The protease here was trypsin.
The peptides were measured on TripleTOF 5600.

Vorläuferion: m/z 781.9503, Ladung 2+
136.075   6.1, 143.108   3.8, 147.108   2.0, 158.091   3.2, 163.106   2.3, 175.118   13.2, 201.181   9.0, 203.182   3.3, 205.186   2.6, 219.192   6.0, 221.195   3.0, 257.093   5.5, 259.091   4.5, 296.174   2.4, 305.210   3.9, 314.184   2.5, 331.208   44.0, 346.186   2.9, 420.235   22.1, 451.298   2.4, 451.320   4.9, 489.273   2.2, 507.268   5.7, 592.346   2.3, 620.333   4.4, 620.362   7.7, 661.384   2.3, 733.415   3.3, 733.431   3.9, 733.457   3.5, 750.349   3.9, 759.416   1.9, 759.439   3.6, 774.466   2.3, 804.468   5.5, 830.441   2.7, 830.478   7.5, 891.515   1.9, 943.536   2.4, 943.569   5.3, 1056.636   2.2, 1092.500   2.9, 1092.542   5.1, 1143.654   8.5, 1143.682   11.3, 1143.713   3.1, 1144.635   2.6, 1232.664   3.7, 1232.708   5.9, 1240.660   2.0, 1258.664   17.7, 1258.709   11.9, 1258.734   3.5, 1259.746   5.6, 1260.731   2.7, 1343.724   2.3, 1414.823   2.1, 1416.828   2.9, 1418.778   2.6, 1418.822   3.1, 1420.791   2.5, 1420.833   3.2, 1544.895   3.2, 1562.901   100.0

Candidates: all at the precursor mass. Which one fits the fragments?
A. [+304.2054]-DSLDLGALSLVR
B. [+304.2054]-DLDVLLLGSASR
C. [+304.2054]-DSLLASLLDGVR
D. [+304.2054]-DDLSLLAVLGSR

[+304.2054]-DSLLASLLDGVR (C). Match counts for b and y ions: 7 for A, 3 for B, 14 for C and 3 for D.

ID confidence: very high, 99%
Assigned peaks:
| m/z | ion |
|---|---|
| 175.118 | y1 |
| 331.208 | y3 |
| 759.439 | y7 |
| 830.478 | y8 |
| 943.569 | y9 |
| 1056.636 | y10 |
| 1143.682 | y11 |
| 420.235 | b1 |
| 507.268 | b2 |
| 620.362 | b3 |
| 733.431 | b4 |
| 804.468 | b5 |
| 891.515 | b6 |
| 1232.708 | b9 |
| 158.091 | y1-17 |
| 314.184 | y3-17 |
| 1562.901 | parent |